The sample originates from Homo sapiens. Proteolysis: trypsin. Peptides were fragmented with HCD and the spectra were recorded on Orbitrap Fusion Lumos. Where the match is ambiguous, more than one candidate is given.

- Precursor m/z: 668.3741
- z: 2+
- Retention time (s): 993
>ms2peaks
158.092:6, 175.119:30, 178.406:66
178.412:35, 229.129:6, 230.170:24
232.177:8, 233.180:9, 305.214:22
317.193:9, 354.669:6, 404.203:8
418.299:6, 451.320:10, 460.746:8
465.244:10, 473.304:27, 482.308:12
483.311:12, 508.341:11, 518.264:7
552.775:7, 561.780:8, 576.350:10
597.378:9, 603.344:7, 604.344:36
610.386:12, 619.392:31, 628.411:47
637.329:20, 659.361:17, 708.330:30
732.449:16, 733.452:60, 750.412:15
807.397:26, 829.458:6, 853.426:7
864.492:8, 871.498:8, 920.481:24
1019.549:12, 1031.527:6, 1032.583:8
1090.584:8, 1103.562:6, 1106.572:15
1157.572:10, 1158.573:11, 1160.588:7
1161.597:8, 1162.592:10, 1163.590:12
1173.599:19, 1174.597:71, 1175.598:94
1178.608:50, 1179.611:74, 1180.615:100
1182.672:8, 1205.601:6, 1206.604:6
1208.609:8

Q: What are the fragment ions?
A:
| m/z | ion |
|---|---|
| 175.119 | y1 |
| 317.193 | y3 |
| 628.411 | y6 |
| 871.498 | y8 |
| 465.244 | b1 |
| 708.330 | b3 |
| 807.397 | b4 |
| 920.481 | b5 |
| 1019.549 | b6 |
| 1090.584 | b7 |
| 158.092 | y1-NH3 |
| 229.129 | y2-NH3 |
| 659.361 | precursor-H2O²⁺ |
| 305.214 | cleaved tag |

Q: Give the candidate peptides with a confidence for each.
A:
1. (tmtpro)-C(cam)QDVIVAAR (99%)

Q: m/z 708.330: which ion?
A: The peak at m/z 708.330 is assigned to b3, which represents the first 3 residues (CQD), charge 1+.

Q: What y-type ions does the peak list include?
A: y1, y3, y6 and y8.

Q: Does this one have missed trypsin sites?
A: The peptide contains none.